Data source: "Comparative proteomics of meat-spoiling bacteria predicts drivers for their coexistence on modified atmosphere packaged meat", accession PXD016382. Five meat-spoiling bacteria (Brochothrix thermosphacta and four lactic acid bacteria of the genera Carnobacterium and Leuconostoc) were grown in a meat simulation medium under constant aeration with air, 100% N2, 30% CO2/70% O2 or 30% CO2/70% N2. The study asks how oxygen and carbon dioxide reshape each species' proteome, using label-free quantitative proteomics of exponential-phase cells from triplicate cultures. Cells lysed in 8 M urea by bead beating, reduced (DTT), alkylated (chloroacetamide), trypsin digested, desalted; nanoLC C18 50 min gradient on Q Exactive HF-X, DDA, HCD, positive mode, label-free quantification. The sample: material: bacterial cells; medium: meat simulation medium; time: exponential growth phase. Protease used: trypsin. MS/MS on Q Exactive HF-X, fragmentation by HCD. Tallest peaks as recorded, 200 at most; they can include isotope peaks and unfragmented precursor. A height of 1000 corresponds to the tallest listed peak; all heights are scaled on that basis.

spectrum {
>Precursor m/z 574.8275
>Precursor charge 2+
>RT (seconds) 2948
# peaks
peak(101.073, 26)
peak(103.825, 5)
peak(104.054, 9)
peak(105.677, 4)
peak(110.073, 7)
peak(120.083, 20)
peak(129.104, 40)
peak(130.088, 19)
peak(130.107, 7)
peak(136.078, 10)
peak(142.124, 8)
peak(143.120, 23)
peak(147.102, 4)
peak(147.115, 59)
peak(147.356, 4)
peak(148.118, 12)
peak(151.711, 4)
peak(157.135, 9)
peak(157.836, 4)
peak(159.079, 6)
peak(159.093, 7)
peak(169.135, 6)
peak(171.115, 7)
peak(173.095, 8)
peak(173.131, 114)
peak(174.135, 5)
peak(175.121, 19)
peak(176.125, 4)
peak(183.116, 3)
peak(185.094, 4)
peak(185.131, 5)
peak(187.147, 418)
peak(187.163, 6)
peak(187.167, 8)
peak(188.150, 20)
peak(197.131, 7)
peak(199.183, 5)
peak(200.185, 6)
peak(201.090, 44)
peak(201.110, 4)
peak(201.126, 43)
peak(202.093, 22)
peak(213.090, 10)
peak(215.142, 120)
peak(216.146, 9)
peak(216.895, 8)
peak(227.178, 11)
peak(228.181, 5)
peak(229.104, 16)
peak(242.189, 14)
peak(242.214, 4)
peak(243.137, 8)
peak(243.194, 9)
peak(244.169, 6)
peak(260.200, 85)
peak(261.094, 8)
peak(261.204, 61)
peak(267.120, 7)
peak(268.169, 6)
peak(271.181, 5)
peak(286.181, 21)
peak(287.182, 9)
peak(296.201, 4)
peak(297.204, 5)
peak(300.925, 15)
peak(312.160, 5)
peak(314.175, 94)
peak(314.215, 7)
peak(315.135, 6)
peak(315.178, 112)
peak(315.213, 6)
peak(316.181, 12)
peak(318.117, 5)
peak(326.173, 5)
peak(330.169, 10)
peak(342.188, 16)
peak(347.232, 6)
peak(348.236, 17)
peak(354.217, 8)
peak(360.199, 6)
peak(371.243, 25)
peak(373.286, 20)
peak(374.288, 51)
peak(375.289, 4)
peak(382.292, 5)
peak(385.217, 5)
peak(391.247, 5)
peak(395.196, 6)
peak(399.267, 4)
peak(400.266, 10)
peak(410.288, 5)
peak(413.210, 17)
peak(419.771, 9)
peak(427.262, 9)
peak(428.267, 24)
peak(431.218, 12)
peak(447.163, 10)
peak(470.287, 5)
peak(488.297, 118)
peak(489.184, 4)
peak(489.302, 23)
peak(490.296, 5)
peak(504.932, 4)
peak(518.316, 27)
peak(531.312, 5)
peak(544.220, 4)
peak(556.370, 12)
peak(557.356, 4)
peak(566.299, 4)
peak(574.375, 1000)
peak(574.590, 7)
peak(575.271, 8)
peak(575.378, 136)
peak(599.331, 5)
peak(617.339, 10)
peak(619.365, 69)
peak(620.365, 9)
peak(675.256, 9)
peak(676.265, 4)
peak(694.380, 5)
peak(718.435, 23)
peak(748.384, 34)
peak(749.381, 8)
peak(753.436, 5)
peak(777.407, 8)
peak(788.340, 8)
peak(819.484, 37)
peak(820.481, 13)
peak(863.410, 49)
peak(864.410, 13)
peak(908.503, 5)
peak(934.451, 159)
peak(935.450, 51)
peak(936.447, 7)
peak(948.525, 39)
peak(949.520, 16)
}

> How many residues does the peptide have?
Peptide length = 10 residues.

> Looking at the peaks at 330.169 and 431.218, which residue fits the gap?
The residue mass of threonine (T) is 101.048, which matches the gap of 101.049.

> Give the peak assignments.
{"175.121": "y1+", "371.243": "y3+", "518.316": "y4+", "619.365": "y5+", "718.435": "y6+", "819.484": "y7+", "948.525": "y8+", "531.312": "y9++", "201.126": "b2+", "330.169": "b3+", "431.218": "b4+", "354.217": "y3-NH3+", "183.116": "b2-H2O+", "312.160": "b3-H2O+", "413.210": "b4-H2O+", "173.131": "a2+", "120.083": "immonium F", "174.135": "a2+ isotope", "176.125": "y1+ isotope", "620.365": "y5+ isotope", "820.481": "y7+ isotope", "949.520": "y8+ isotope"}

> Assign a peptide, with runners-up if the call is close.
1. SLETVTFPVR (confidence 0.99)

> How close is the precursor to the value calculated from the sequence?
The m/z should be 574.8191 in theory, so the error is +14.5 ppm.